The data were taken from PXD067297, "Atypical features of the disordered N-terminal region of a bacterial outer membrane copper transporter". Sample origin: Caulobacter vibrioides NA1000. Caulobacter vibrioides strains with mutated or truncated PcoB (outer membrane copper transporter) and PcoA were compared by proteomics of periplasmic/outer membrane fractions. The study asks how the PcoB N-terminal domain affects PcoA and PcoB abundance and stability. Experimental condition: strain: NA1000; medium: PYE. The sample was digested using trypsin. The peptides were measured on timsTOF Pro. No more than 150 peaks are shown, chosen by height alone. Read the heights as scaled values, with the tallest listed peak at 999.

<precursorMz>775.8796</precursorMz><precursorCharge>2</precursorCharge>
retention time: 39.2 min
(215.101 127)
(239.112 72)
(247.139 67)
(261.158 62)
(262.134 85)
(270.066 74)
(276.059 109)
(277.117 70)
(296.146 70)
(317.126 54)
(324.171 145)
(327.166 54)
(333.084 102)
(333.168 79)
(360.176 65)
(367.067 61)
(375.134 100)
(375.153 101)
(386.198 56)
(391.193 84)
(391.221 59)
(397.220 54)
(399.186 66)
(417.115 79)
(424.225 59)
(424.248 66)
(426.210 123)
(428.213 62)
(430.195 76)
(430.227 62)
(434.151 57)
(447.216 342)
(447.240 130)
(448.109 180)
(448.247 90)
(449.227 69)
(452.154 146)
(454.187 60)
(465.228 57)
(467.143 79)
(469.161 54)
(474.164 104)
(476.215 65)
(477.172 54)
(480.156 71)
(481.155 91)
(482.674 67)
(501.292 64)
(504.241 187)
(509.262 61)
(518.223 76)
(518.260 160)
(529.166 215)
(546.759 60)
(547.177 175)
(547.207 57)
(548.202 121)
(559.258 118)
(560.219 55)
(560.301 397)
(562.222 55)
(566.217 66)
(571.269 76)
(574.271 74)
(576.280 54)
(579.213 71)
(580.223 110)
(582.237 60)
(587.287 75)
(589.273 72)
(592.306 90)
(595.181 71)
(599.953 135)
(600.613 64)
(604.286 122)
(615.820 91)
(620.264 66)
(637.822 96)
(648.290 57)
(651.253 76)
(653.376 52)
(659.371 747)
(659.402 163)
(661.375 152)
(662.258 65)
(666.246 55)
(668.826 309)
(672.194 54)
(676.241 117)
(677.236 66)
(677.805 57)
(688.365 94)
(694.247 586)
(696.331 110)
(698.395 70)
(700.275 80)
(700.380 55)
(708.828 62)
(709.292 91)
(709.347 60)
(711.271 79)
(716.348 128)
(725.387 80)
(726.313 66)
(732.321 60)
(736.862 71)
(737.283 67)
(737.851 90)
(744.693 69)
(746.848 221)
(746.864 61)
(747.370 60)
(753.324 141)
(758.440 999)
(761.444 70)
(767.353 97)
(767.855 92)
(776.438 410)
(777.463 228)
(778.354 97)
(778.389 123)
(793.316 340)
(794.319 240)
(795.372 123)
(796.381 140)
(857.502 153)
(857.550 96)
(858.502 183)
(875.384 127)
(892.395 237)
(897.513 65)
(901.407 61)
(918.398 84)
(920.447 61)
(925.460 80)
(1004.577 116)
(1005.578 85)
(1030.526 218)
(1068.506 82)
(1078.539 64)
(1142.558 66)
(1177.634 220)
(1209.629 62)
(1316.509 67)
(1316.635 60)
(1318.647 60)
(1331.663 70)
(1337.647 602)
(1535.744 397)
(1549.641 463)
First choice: VDC(+57.02)GDFVVVINADK
Certainty: firm
Next best: none found
PTMs: carbamidomethylation on C3
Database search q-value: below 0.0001
Measured neutral mass: 1549.745 Da
Peptide ends: one end was not made by the enzyme
Order not shown by the fragments: V1-D2, G4-D5, N11-A12, D13-K14
Labelled peaks: 262.13 (y2) | 447.22 (y4) | 560.30 (y5) | 659.37 (y6) | 758.44 (y7) | 857.50 (y8) | 1004.58 (y9) | 668.83 (y12++) | 215.10 (b2) | 375.13 (b3) | 547.18 (b5) | 694.25 (b6) | 793.32 (b7) | 892.40 (b8) | 430.20 (y4-NH3) | 1318.65 (y12-H2O) | 529.17 (b5-H2O) | 676.24 (b6-H2O) | 767.35 (parent-NH3++) | 333.08 (int. DC(+57.02)G) | 448.11 (int. DC(+57.02)GD) | 480.16 (int. C(+57.02)GDF) | 767.86 (parent-NH3++ isotope) | 794.32 (b7 isotope) | 1005.58 (y9 isotope)